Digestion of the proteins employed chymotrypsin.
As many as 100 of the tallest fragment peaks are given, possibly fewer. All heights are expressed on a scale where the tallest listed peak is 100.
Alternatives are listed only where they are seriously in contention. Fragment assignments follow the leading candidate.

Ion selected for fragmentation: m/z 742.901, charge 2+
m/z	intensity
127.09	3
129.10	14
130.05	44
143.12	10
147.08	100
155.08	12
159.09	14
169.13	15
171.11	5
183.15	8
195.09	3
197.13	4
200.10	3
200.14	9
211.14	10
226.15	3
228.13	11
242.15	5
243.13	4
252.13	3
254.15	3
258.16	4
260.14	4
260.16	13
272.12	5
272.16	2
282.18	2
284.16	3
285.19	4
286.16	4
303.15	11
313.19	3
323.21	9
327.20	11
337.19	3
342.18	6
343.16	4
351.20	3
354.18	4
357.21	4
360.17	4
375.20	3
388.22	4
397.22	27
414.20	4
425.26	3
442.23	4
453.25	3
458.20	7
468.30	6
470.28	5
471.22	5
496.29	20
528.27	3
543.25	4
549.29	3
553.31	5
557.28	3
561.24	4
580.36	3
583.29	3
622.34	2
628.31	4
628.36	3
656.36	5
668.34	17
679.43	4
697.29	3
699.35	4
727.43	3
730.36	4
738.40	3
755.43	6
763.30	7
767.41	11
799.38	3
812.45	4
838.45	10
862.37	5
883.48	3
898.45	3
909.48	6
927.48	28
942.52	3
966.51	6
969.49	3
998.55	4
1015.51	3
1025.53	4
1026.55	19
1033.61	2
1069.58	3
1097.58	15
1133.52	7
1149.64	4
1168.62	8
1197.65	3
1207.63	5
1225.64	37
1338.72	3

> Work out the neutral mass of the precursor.
1483.787 Da. Working: subtract the proton mass 1.00728 from the m/z, then multiply by 2.

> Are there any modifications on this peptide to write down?
No, nothing to report.

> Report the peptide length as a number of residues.
It has 14 residues.

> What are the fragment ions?
130.05 y1-NH3, 143.12 VA-CO internal, 147.08 y1, 159.09 imm(W), 171.11 VA internal, 183.15 PI-CO internal, 200.10 AAG internal, 211.14 PI internal, 242.15 y2-H2O, 243.13 y2-NH3, 258.16 WV-CO internal, 260.14 b2, 260.16 y2, 272.12 VGD internal, 286.16 WV internal, 313.19 AAGI internal, 342.18 MPI internal, 343.16 GDVA internal, 388.22 y4, 397.22 PIW internal, 442.23 y5-NH3, 453.25 b4-NH3, 458.20 WVGD internal, 470.28 b4, 496.29 PIWV internal, 528.27 MPIW internal, 549.29 b10^2, 553.31 PIWVG internal, 628.36 a5, 656.36 b5, 668.34 PIWVGD internal, 727.43 a6, 738.40 b6-NH3, 755.43 b6, 812.45 b7, 927.48 b8, 998.55 a9, 1015.51 y10, 1026.55 b9, 1097.58 b10, 1168.62 b11, 1197.65 a12, 1207.63 b12-H2O, 1225.64 b12, 1338.72 b13

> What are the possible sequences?
KMPIWVGDVAAGIQ, high, 99%

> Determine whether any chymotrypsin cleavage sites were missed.
The peptide has 1, after W5.

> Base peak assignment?
The ion observed at m/z 147.08 is y1. It represents the last residue (Q), charge 1+.